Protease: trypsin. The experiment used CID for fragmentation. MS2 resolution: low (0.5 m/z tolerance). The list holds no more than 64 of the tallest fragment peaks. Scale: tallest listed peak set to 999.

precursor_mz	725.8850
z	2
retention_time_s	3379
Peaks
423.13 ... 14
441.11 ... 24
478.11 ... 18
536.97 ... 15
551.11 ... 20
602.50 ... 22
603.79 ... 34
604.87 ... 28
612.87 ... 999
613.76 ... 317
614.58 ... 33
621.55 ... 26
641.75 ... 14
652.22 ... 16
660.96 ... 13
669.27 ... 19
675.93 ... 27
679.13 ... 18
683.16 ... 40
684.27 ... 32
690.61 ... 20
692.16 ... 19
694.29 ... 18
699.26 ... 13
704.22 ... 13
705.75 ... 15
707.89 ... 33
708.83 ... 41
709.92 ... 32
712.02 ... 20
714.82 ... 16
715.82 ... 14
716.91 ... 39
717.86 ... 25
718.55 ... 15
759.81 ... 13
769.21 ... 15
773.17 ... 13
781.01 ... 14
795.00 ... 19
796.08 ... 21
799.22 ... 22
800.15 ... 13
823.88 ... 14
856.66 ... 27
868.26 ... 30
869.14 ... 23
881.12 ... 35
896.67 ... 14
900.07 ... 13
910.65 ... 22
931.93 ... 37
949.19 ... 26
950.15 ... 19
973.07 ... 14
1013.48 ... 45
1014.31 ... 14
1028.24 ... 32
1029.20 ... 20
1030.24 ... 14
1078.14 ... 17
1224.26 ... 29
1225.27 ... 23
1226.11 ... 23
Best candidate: ILPVGATSFSEAMK
Match probability: 0.98
Mods: none | Molecular formula: C65H107N15O20S | Backbone bonds with an ion: 2 of 13 | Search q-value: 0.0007 | Observed mass: 1449.755 Da | Cleavage: one end was not made by the enzyme | Residues whose order the peaks leave open: P3-T7, S8-K14
Peak assignments:
ion	m/z
y12^2	612.87
precursor-H2O^2	716.91
y7	799.22
y7 13C	800.15